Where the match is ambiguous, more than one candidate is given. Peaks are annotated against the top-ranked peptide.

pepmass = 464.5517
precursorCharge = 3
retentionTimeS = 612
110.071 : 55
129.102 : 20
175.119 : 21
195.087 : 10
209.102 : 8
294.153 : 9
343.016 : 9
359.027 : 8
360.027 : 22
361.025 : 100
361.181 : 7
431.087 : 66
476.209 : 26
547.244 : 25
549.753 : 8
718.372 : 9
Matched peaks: y1 +R 175.12, y3 +AD 361.18, y4 +D 476.21, y5 +A 547.24, y10++ 549.75, b3 +VGH 294.15, a2 129.10, int. GH 195.09, int. HA 209.10, Imm-H 110.07
Assignment: VGHGDKNHADADR, probability 0.90
Monoisotopic mass: 1390.6338 Da | Precursor error: -0.4 ppm | Explained intensity: 47% | Bonds covered: 5 of 12 | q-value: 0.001

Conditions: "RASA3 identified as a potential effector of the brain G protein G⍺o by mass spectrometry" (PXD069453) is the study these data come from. Material from Mus musculus was analysed. Recorded for this sample: material: whole brain lysate immunoprecipitate; treatment: control IgG IP; extract: gel plug in-gel tryptic digest. Enzyme used for proteolysis: trypsin. Acquired on Q Exactive Plus.